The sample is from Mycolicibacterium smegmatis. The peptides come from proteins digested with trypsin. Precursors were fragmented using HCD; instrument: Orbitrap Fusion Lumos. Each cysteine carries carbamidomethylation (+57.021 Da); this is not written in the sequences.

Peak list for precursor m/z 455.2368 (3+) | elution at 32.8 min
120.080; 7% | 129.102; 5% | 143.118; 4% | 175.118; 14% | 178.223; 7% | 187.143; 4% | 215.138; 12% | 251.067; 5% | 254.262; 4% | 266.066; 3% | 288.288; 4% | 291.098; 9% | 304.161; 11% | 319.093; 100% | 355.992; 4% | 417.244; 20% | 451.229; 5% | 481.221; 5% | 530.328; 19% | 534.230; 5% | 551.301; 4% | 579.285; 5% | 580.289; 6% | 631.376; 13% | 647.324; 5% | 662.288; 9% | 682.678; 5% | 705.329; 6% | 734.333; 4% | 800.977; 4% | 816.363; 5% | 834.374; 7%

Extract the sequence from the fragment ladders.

Precursor m/z 455.2368 at 3+ works out to 1362.689 Da neutral mass.

Take water plus a proton (19.018) as the start and read the y series from the C-terminus:
y1 175.118: +156.100 = R
y2 304.161: +129.043 = E
y3 417.244: +113.083 = L/I
y4 530.328: +113.084 = L/I
y5 631.376: +101.048 = T
Taking the last y ion from MH+ leaves 732.32 = residues left unassigned

b ions: N-terminus first, starting mass one proton (1.007):
b? 534.230: +533.223 = residues left unassigned
b? 662.288: +128.058 = Q
b? 834.374: +172.086 = possibly A + T

b 662.288 plus y 631.376 differs from the neutral mass plus two protons by 71.04 = A

The steps fix [gap 533.223]QATLLER, where a mass stands for residues that they leave open. I and L are not distinguished.

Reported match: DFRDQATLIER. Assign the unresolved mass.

- DFRD: calculated 533.223, observed 533.223
Whole peptide: calculated 1362.689 Da, measured 1362.689.

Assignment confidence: secure, 99%
Assignments: 120.080 [imm(F)], 175.118 [y1], 304.161 [y2], 417.244 [y3], 530.328 [y4], 534.230 [b4], 551.301 [y9²⁺], 631.376 [y5], 662.288 [b5], 816.363 [b7-H2O], 834.374 [b7]